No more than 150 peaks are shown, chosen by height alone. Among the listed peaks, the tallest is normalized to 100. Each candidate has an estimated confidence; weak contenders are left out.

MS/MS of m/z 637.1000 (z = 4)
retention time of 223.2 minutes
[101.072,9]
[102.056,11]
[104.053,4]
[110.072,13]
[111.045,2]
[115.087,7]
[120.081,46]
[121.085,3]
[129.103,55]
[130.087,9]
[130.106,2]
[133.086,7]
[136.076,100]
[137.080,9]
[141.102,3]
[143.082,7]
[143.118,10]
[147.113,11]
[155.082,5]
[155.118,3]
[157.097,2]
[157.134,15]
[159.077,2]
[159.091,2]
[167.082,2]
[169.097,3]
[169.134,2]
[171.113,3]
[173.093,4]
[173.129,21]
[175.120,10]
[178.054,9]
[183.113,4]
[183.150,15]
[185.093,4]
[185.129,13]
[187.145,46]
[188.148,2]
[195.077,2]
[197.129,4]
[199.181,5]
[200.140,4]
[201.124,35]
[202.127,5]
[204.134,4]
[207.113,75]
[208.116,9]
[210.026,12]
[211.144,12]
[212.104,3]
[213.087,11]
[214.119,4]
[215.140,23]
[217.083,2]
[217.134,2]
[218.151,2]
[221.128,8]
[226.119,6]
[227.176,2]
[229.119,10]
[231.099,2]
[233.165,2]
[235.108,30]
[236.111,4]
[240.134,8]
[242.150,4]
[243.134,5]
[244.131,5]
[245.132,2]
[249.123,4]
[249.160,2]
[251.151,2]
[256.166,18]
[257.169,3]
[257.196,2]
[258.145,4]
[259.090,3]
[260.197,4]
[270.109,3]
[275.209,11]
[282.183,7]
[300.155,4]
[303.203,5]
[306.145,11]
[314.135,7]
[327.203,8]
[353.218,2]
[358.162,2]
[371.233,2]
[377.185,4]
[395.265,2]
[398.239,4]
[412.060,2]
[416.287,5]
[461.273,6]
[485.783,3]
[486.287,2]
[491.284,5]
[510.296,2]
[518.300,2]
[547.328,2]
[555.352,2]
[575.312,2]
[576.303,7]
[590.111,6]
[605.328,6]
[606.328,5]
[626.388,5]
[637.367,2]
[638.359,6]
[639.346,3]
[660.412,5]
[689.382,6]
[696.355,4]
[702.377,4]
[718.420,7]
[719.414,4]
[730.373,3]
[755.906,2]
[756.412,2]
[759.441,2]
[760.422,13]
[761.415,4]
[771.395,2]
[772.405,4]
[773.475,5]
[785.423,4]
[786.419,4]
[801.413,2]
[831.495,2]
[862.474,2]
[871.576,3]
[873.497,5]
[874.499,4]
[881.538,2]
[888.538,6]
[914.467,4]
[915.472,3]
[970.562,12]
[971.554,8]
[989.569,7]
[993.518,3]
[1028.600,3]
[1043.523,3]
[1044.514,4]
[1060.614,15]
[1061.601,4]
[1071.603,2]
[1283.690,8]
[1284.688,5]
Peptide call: AYAALAALEKLFPDTPLALDAN[Deamidated]KK
Conf.: highly likely
Chemical formula: C118H189N27O35 | Precursor error: -5.1 ppm | Backbone bonds with an ion: 12 of 23 | Protein: Interleukin enhancer-binding factor 3 (ILF3, Q12906) | Taxon: Homo sapiens | Precursor neutral mass: 2544.371 Da | Order not shown by the fragments: A1-Y2, L5-F12, P13-D14, P16-L17, A21-N22
Explained peaks:
* 102.056 = imm(E)
* 120.081 = imm(F)
* 121.085 = imm(F) 13C
* 129.103 = y1-H2O
* 130.087 = y1-NH3
* 130.106 = y1-H2O 13C
* 136.076 = imm(Y)
* 137.080 = imm(Y) 13C
* 147.113 = y1
* 207.113 = a2
* 208.116 = a2 13C
* 235.108 = b2
* 236.111 = b2 13C
* 256.166 = AAL internal
* 257.169 = AAL internal 13C
* 257.196 = y2-H2O
* 275.209 = y2
* 282.183 = PLA internal
* 300.155 = ALD internal
* 306.145 = b3
* 314.135 = PDT internal
* 327.203 = AALA internal
* 353.218 = LEK-H2O internal
* 371.233 = LEK internal
* 377.185 = b4
* 395.265 = PLAL internal
* 461.273 = y4
* 485.783 = y9^2
* 486.287 = y9^2 13C
* 510.296 = PLALD internal
* 518.300 = EKLF internal
* 576.303 = y5
* 689.382 = y6
* 760.422 = y7
* 970.562 = y9
* 1071.603 = y10
* 1283.690 = y12
* 1284.688 = y12 13C

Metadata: Material from Homo sapiens was analysed. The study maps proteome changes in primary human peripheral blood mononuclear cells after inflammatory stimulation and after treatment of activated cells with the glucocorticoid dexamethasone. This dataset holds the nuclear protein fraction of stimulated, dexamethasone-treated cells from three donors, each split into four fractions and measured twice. Sample conditions: material: peripheral blood mononuclear cells; treatment: inflammatory stimulation plus dexamethasone; extract: nuclear proteins; method: Q Exactive LC-MS/MS. The digest was prepared with trypsin. Fragmentation technique: HCD.